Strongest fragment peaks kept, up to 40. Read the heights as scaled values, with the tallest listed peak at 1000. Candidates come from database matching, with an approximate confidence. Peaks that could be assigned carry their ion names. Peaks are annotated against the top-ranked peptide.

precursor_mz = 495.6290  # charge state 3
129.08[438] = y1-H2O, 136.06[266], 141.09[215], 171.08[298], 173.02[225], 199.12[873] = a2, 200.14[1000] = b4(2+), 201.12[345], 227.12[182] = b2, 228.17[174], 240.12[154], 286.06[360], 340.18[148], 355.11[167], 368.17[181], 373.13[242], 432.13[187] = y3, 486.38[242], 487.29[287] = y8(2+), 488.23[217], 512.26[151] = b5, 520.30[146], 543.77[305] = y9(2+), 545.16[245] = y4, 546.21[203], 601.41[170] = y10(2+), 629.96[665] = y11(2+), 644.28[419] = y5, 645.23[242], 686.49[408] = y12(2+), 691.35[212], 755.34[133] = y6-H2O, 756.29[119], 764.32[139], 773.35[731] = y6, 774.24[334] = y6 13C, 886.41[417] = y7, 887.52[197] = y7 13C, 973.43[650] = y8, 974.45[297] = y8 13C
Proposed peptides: {"ILGDLSLEVLREK": "near certain, 99%"}
Mods: none
Theoretical neutral mass: 1483.8610 Da
Precursor mass error: +2.8 ppm
Explained intensity: 65%
Bonds covered: 10 of 12
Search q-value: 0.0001
Observed mass: 1483.865 Da
Order not fixed by the main ion series: R11-K13

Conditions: Source organism: Xenopus laevis. Conditions of this sample: material: egg extract; extract: biotinylated H3.3 N-terminal tail peptide pull-down, streptavidin beads. Digest: trypsin. Peptides were fragmented with HCD and the spectra were recorded on Orbitrap Fusion. Fragment masses are of low resolution, good to about 0.5 m/z.